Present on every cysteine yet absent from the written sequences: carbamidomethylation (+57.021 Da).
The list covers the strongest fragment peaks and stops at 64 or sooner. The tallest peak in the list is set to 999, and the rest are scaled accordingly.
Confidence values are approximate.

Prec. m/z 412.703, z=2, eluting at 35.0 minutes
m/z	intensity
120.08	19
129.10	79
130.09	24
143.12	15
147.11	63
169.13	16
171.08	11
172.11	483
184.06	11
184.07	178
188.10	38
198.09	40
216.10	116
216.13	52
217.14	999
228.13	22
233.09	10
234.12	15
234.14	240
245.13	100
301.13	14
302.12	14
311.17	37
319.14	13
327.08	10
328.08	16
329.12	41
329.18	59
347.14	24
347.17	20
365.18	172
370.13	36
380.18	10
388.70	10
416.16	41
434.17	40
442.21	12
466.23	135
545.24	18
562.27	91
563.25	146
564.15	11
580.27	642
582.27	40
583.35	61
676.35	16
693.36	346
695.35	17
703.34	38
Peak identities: 129.10 [y1-H2O], 130.09 [y1-NH3], 147.11 [y1], 188.10 [int(NT-CO)], 198.09 [int(NT-H2O)], 216.10 [int(NT)], 216.13 [y2-H2O], 217.14 [a2], 228.13 [int(IN)], 233.09 [int(TM)], 234.14 [y2], 245.13 [b2], 311.17 [int(INT-H2O)], 329.12 [int(NTM-H2O)], 329.18 [int(INT)], 347.14 [int(NTM)], 347.17 [y3-H2O], 365.18 [y3], 434.17 [int(NTMS)], 442.21 [b4-H2O], 466.23 [y4], 562.27 [y5-H2O], 563.25 [y5-NH3], 580.27 [y5], 693.36 [y6]
Likeliest peptide: MINTMSK [high]
Elemental formula: C33H61N9O11S2
Monoisotopic mass: 823.3932 Da
Share of listed intensity explained: 76%
Backbone bonds with an ion: 6 of 6
Protein match: Endophilin-A1 (SH3GL2, Q99962)
Residues: 70-76
Neutral mass: 823.391 Da
Order not shown by the fragments: none

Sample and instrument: Sample: Homo sapiens. The method of fragmentation was HCD.